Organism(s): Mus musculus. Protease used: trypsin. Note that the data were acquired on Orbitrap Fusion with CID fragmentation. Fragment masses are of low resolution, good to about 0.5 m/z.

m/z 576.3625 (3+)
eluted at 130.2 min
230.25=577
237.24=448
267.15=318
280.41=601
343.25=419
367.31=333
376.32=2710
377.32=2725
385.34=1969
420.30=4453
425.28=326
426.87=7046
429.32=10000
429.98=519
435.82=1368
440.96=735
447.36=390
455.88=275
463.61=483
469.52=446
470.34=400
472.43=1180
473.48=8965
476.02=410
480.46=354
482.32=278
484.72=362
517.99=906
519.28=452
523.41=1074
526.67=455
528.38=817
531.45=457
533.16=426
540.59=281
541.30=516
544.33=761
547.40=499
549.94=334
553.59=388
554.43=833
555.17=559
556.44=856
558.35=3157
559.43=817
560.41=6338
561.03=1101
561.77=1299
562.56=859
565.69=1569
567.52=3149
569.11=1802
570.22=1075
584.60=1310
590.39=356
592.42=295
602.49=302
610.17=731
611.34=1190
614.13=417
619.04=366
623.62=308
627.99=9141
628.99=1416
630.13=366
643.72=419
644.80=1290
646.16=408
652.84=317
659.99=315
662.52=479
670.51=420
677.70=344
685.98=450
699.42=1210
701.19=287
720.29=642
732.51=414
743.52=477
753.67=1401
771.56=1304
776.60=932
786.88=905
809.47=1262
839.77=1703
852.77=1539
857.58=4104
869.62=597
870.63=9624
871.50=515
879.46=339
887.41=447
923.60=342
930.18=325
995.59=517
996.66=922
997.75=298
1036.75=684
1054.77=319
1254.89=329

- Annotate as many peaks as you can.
  376.32 [y1], 473.48 [y2], 560.41 [y3], 857.58 [y6], 429.32 [y6^2+], 343.25 [b1], 472.43 [b2], 670.51 [b4], 771.56 [b5], 870.63 [b6], 435.82 [b6^2+], 1054.77 [b8], 584.60 [b9^2+], 1254.89 [b10], 627.99 [b10^2+], 420.30 [y6-H2O^2+], 426.87 [b6-H2O^2+], 871.50 [b6 isotope]

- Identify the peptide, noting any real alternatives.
  * [+229.1629]-LEVVTVPSLSPK[+229.1629] (confidence 99%)

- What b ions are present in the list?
  b1, b2, b4, b5, b6, b8, b9 and b10.

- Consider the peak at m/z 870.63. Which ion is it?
  For m/z 870.63, the assignment is b6: the first 6 residues (LEVVTV), charge 1+.